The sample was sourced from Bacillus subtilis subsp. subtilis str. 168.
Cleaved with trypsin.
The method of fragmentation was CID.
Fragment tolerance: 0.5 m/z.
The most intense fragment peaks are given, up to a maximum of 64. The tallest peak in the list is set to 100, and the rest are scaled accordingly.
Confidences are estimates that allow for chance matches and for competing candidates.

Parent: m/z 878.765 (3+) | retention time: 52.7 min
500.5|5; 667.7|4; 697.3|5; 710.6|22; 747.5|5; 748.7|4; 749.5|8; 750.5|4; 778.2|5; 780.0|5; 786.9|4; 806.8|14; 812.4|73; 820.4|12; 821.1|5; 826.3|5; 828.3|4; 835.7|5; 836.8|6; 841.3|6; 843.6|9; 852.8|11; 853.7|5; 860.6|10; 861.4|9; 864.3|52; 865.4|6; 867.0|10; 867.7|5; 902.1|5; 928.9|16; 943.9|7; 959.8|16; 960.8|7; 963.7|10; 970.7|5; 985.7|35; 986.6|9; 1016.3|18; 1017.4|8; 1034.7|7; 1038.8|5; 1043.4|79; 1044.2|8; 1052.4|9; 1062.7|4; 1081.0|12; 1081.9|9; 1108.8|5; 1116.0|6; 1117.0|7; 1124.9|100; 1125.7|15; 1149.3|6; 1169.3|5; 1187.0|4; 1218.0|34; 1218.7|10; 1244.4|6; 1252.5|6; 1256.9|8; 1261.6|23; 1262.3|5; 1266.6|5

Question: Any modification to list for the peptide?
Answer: Nope.

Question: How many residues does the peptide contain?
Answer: It contains 23 residues.

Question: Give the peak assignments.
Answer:
y13²⁺ 710.6
y7 749.5
y7 M+1 750.5
b13²⁺ 786.9
y21³⁺ 812.4
y15²⁺ 820.4
y16²⁺ or y8 864.3
y17²⁺ 928.9
y9 963.7
y18²⁺ 985.7
y19²⁺ 1043.4
b9 1052.4
y10 1062.7
y20²⁺ 1124.9
y21²⁺ 1218.0
y11 1218.7
y22²⁺ 1261.6

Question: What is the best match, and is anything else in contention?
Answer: ISWYDNESGYSNRVVDLAAYIAK, probability 0.99